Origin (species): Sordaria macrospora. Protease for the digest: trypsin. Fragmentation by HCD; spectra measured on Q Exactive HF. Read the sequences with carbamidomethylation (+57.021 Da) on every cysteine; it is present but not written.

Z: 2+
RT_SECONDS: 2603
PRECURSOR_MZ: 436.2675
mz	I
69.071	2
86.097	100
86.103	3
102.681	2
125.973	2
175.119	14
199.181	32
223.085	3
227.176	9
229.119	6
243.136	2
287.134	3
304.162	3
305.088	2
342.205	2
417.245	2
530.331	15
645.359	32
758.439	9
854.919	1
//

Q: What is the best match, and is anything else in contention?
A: ILDLLER - very strong, 99%

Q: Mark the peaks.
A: 175.119 y(1); 304.162 y(2); 417.245 y(3); 530.331 y(4); 645.359 y(5); 758.439 y(6); 227.176 b(2); 342.205 b(3); 287.134 y(2)-NH3; 199.181 a(2); 229.119 int(LD); 243.136 int(LE); 86.097 immonium L/I

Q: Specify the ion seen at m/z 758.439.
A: For m/z 758.439, the assignment is y(6): the last 6 residues (LDLLER), charge 1+.